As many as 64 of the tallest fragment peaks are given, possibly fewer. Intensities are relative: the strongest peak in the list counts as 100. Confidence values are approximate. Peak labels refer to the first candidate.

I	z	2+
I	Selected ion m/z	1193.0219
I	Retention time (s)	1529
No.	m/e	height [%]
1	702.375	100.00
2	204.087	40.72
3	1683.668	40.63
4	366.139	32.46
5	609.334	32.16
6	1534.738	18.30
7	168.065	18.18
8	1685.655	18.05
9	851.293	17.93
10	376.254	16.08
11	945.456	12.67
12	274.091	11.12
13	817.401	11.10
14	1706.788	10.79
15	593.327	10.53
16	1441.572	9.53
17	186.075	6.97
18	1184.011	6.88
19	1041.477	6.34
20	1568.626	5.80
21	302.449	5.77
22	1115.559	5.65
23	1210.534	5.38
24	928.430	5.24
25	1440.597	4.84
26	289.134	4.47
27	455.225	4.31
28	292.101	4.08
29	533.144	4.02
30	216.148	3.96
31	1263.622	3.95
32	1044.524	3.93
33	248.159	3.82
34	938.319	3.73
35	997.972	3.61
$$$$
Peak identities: y2 (248.159), y3 (376.254), y6 (702.375), y7 (817.401), y8 (945.456), y9 (1044.524), y10 (1115.559), y15 (1534.738), y17 (1706.788), y19^2 (997.972), y20^2 (1041.477), b8 (851.293), b9 (938.319), b15 (1440.597), b16 (1568.626), b17 (1683.668), y8-NH3 (928.430), b5-H2O (533.144), prec-H2O^2 (1184.011), internal C(+57.02)K (289.134), internal PNDK (455.225)
Possible identities:
- GMDSC(+57.02)KGDSGGAFAVQDPNDKTK - 99%
Modifications: carbamidomethylation on C5
Formula: C96H153N29O38S2
Precursor error: -3.4 ppm
Explained intensity: 59%
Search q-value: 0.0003
Protein: Complement C1s subcomponent (C1S, P09871)
Protein positions: 624-646
Protein's organism: Homo sapiens
Measured neutral mass: 2384.029 Da
Residues the ladder does not order: G1-D3, C5-K6, G7-D8, G10-F13, P18-D20, T22-K23

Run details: The sample comes from Homo sapiens. Plasma proteomics of biologic-naive axial spondyloarthritis patients before and during treatment with the TNF inhibitor adalimumab, sampled at baseline, day 3-5, week 2 and week 14. Patients were classified as responders or non-responders by ASAS20 at week 14 to find markers of treatment effect and response. Peptides were produced with trypsin as the protease. Instrument used: Q Exactive HF.